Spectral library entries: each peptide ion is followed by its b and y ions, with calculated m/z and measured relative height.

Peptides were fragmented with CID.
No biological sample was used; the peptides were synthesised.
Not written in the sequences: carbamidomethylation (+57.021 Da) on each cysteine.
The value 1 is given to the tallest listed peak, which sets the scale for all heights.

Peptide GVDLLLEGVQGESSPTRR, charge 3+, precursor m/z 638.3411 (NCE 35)
1024.567|0.03 = b10
896.509|0.04 = b9
878.963|0.75 = y16^2+
869.952|0.04 = b17^2+
832.427|0.02 = y7
821.450|0.22 = y15^2+
797.440|0.04 = b8
764.908|0.83 = y14^2+
740.419|0.26 = b7
708.365|1.00 = y13^2+
703.385|0.01 = y6
651.823|0.83 = y12^2+
616.353|0.05 = y5
611.376|0.30 = b6
587.302|0.59 = y11^2+
558.791|0.11 = y10^2+
509.257|0.12 = y9^2+
498.292|0.30 = b5
445.228|0.10 = y8^2+
416.717|0.02 = y7^2+
385.208|0.11 = b4
352.196|0.02 = y6^2+
308.680|0.02 = y5^2+
272.124|0.07 = b3

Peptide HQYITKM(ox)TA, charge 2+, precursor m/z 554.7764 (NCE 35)
971.487|0.21 = y8
918.450|0.03 = b7
843.428|1.00 = y7
771.415|0.71 = b6
680.365|0.21 = y6
643.320|0.21 = b5
567.281|0.24 = y5
542.272|0.35 = b4
510.253|0.44 = b8^2+
486.247|0.15 = y8^2+
466.233|0.21 = y4
459.729|0.18 = b7^2+
429.188|0.21 = b3
338.138|0.18 = y3
266.125|0.62 = b2
191.103|0.03 = y2

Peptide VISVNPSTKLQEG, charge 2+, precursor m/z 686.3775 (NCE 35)
1167.673|0.46 = b11
1159.595|0.12 = y11
1072.563|0.04 = y10
1039.615|0.24 = b10
973.495|0.29 = y9
926.531|0.05 = b9
859.452|0.52 = y8
798.436|0.03 = b8
762.399|0.05 = y7
697.388|0.02 = b7
675.367|0.02 = y6
648.862|1.00 = b12^2+
636.843|0.06 = y12^2+
610.356|0.06 = b6
584.340|0.31 = b11^2+
580.301|0.18 = y11^2+
574.320|0.06 = y5
536.785|0.06 = y10^2+
520.311|0.07 = b10^2+
513.303|0.24 = b5
487.251|0.04 = y9^2+
463.769|0.03 = b9^2+
446.225|0.03 = y4
430.230|0.03 = y8^2+
399.260|0.05 = b4
381.703|0.13 = y7^2+
333.140|0.04 = y3
300.192|0.05 = b3
213.160|0.04 = b2
205.082|0.02 = y2

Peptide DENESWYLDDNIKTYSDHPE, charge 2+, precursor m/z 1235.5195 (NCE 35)
1982.877|0.04 = y16
1973.840|0.02 = b16
1895.845|0.07 = y15
1886.808|0.07 = b15
1723.745|0.07 = b14
1709.765|0.43 = y14
1622.697|0.01 = b13
1546.702|0.52 = y13
1494.602|0.19 = b12
1433.618|0.58 = y12
1381.518|0.05 = b11
1318.591|0.59 = y11
1267.475|0.05 = b10
1203.564|0.41 = y10
1178.006|0.40 = y19^2+
1161.993|0.08 = b19^2+
1152.448|0.07 = b9
1113.467|1.00 = b18^2+
1089.521|0.14 = y9
1056.463|0.15 = y17^2+
1037.421|0.10 = b8
991.942|0.41 = y16^2+
987.424|0.01 = b16^2+
976.437|0.48 = y8
948.426|0.20 = y15^2+
924.337|0.12 = b7
862.376|0.04 = b14^2+
855.386|0.09 = y14^2+
848.342|0.40 = y7
811.852|0.02 = b13^2+
773.855|0.02 = y13^2+
761.274|0.08 = b6
747.294|0.18 = y6
717.313|0.03 = y12^2+
584.231|0.15 = y5
575.194|0.03 = b5
497.199|0.03 = y4
488.162|0.04 = b4
382.172|0.05 = y3

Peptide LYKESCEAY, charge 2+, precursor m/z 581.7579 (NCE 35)
1049.424|0.09 = y8
981.435|1.00 = b8
910.398|0.34 = b7
886.361|0.82 = y7
781.355|0.15 = b6
758.266|0.17 = y6
629.224|0.05 = y5
621.324|0.18 = b5
542.192|0.17 = y4
534.292|0.12 = b4
525.216|0.04 = y8^2+
491.221|0.64 = b8^2+
455.702|0.09 = b7^2+
405.250|0.08 = b3
391.181|0.01 = b6^2+
382.161|0.04 = y3
277.155|0.21 = b2
253.118|0.17 = y2
182.081|0.28 = y1

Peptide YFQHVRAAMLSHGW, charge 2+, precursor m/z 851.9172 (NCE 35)
1441.716|0.02 = b12
1392.695|0.02 = y12
1304.657|0.46 = b11
1264.637|0.16 = y11
1217.625|1.00 = b10
1127.578|0.17 = y10
1104.541|0.45 = b9
1028.509|0.30 = y9
973.500|0.35 = b8
902.463|0.09 = b7
872.408|0.06 = y8
831.426|0.11 = b6
801.371|0.10 = y7
770.385|0.08 = y13^2+
749.872|0.73 = b13^2+
730.334|0.21 = y6
721.362|0.45 = b12^2+
696.851|0.10 = y12^2+
675.325|0.14 = b5
652.832|0.16 = b11^2+
632.822|0.09 = y11^2+
609.316|0.12 = b10^2+
599.294|0.16 = y5
576.257|0.06 = b4
552.774|0.07 = b9^2+
514.758|0.01 = y9^2+
487.254|0.09 = b8^2+
486.210|0.24 = y4
451.735|0.07 = b7^2+
439.198|0.03 = b3
399.178|0.21 = y3
311.139|0.01 = b2

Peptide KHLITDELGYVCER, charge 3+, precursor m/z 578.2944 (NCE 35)
1170.615|0.06 = b10
1025.472|0.02 = y8
1007.552|0.16 = b9
950.531|0.20 = b8
896.429|0.07 = y7
837.446|0.19 = b7
802.891|0.19 = y13^2+
783.345|1.00 = y6
779.882|0.10 = b13^2+
734.361|0.05 = y12^2+
726.324|0.38 = y5
715.361|0.12 = b12^2+
708.404|0.08 = b6
677.819|0.04 = y11^2+
635.346|0.71 = b11^2+
621.277|0.16 = y10^2+
593.377|0.05 = b5
585.811|0.14 = b10^2+
570.753|0.10 = y9^2+
563.261|0.99 = y4
513.240|0.06 = y8^2+
504.280|0.55 = b9^2+
492.329|0.11 = b4
475.769|0.97 = b8^2+
464.192|0.77 = y3
448.718|0.17 = y7^2+
419.227|0.12 = b7^2+
392.176|0.17 = y6^2+
379.245|0.07 = b3
363.666|0.20 = y5^2+
354.706|0.14 = b6^2+
304.162|0.07 = y2
282.134|0.10 = y4^2+
266.161|0.02 = b2
232.600|0.02 = y3^2+
175.119|0.05 = y1

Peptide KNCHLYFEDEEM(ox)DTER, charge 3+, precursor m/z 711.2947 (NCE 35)
1479.558|0.07 = y11
1336.563|0.04 = b10
1316.495|0.22 = y10
1207.520|0.08 = b9
1169.426|0.32 = y9
1092.493|0.13 = b8
1040.384|0.72 = y8
1002.391|0.43 = y15^2+
979.383|0.22 = b15^2+
963.451|0.20 = b7
945.369|0.08 = y14^2+
925.357|0.46 = y7
914.861|0.12 = b14^2+
865.354|0.20 = y13^2+
864.337|0.37 = b13^2+
816.382|0.45 = b6
806.824|0.29 = b12^2+
796.314|0.67 = y6
740.283|0.26 = y11^2+
733.306|0.47 = b11^2+
668.785|0.66 = b10^2+
667.272|0.61 = y5
658.751|0.51 = y10^2+
653.319|0.57 = b5
604.264|1.00 = b9^2+
585.217|0.07 = y9^2+
546.750|0.83 = b8^2+
540.235|0.38 = b4
520.236|0.41 = y4
482.229|0.34 = b7^2+
463.182|0.03 = y7^2+
408.695|0.33 = b6^2+
405.209|0.26 = y3
403.176|0.04 = b3
398.661|0.07 = y6^2+
334.139|0.03 = y5^2+
327.163|0.12 = b5^2+
304.162|0.07 = y2
243.145|0.03 = b2

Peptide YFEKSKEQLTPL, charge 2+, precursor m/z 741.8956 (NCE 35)
1254.636|0.80 = b10
1172.652|0.04 = y10
1153.589|0.14 = b9
1043.609|0.06 = y9
1040.505|0.04 = b8
915.515|0.11 = y8
912.446|0.05 = b7
828.483|0.04 = y7
783.404|0.04 = b6
700.388|0.05 = y6
676.348|0.11 = b11^2+
660.364|0.06 = y11^2+
655.309|0.16 = b5
627.822|0.23 = b10^2+
586.830|0.05 = y10^2+
577.298|1.00 = b9^2+
571.345|0.12 = y5
568.277|0.10 = b4
522.308|0.02 = y9^2+
520.756|0.02 = b8^2+
458.261|0.02 = y8^2+
456.727|0.01 = b7^2+
440.182|0.07 = b3
414.745|0.02 = y7^2+
330.202|0.07 = y3
311.139|0.06 = b2
229.155|0.17 = y2

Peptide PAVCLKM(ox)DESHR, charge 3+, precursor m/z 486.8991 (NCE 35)
816.411|0.02 = b7
790.315|0.05 = y6
681.319|0.36 = y11^2+
669.375|0.06 = b6
645.800|0.65 = y10^2+
643.279|0.11 = y5
642.789|0.05 = b11^2+
596.266|0.19 = y9^2+
574.260|0.02 = b10^2+
541.280|0.05 = b5
530.744|0.02 = b9^2+
528.253|0.07 = y4
516.251|0.05 = y8^2+
466.222|1.00 = b8^2+
459.709|0.12 = y7^2+
428.196|0.08 = b4
408.709|0.03 = b7^2+
399.210|0.10 = y3
395.661|0.07 = y6^2+
335.191|0.01 = b6^2+
322.143|0.03 = y5^2+
312.178|0.02 = y2
268.166|0.03 = b3
175.119|0.11 = y1
169.097|0.08 = b2

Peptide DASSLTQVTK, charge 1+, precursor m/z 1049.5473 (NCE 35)
934.520|1.00 = y9
903.442|0.18 = b9
863.483|0.26 = y8
802.394|0.40 = b8
776.451|0.19 = y7
703.326|0.22 = b7
689.419|0.15 = y6
576.335|0.40 = y5
575.267|0.17 = b6
475.287|0.18 = y4
474.219|0.15 = b5
361.135|0.01 = b4
347.229|0.08 = y3

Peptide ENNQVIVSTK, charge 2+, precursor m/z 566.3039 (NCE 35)
888.515|0.11 = y8
797.415|0.10 = b7
774.472|0.09 = y7
698.347|0.06 = b6
646.413|0.41 = y6
585.263|0.04 = b5
547.345|0.81 = y5
501.783|0.02 = y9^2+
486.194|0.03 = b4
444.761|0.06 = y8^2+
434.261|0.91 = y4
358.136|0.02 = b3
335.193|1.00 = y3
248.160|0.07 = y2
244.093|0.03 = b2

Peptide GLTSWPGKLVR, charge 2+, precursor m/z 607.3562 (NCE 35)
1043.600|0.05 = y9
1039.594|0.05 = b10
942.552|0.10 = y8
940.525|0.01 = b9
855.520|0.16 = y7
669.441|1.00 = y6
578.846|0.04 = y10^2+
572.388|0.05 = y5
545.272|0.05 = b5
522.303|0.31 = y9^2+
515.366|0.01 = y4
471.780|0.08 = y8^2+
428.264|0.07 = y7^2+
414.224|0.02 = b8^2+
387.271|0.05 = y3
359.193|0.02 = b4
335.224|0.04 = y6^2+
274.187|0.02 = y2
272.160|0.03 = b3